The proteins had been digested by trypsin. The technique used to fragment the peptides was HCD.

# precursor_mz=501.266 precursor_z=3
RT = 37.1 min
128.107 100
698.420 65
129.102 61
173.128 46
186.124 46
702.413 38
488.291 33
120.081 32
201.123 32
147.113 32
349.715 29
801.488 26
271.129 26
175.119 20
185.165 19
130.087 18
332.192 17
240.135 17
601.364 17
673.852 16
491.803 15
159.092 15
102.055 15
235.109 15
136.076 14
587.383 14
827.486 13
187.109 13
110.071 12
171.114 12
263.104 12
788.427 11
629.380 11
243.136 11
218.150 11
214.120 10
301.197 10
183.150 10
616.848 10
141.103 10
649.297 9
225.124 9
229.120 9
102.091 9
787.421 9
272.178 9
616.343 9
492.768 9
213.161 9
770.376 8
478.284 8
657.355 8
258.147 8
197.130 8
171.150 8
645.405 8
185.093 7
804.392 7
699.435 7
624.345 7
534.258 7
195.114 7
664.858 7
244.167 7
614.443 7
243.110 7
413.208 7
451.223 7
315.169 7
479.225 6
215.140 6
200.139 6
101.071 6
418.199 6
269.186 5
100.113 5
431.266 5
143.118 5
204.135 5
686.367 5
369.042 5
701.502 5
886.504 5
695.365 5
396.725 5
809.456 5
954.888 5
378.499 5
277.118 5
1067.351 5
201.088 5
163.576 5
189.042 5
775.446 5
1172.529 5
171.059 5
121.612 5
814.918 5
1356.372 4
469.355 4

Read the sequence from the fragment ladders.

The precursor at m/z 501.266 with charge 3+ has a neutral mass of 1500.776 Da.

y-ion series, C-terminus onward, starting at 19.018 (water plus a proton):
y1 147.113: +128.095 = K
y2 218.150: +71.037 = A
y3 332.192: +114.042 = N
y4 431.266: +99.074 = V
y5 488.291: +57.025 = G
y6 601.364: +113.073 = L/I
y7 698.420: +97.056 = P
MH+ exceeds the last y ion by 803.36, corresponding to a gap of unknown composition

b ions in order from the N-terminus, measured from a proton (1.007):
b 271.129: +270.122 = a gap of unknown composition
b 418.199: +147.070 = F
b 804.392: +386.193 = a gap of unknown composition

Sequence with mass gaps: <gap 270.122>F<gap 386.193>PLGVNAK. Mass does not tell L from I, so L stands for either.

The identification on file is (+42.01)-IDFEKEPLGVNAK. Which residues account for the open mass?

Gap 270.122 -> (+42.01)-ID (270.122)
Gap 386.193 -> EKE (386.180)
Peptide mass: 1500.782 Da (calculated).

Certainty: confident, 99%
Assigned peaks: immonium E = 102.055; immonium F = 120.081; a1 = 128.107; y1-H2O = 129.102; y1-NH3 = 130.087; y1 = 147.113; y2-H2O = 200.139; y2-NH3 = 201.123; y2 = 218.150; a2 = 243.136; b2 = 271.129; y3-NH3 = 315.169; y3 = 332.192; y7++ = 349.715; b3 = 418.199; y4 = 431.266; b7++ = 451.223; y9++ = 478.284; y5 = 488.291; int. FEKE = 534.258; y6 = 601.364; y11++ = 616.343; y11++ 13C = 616.848; y12-H2O++ = 664.858; y12++ = 673.852; y7 = 698.420; b6 = 804.392; y8-H2O = 809.456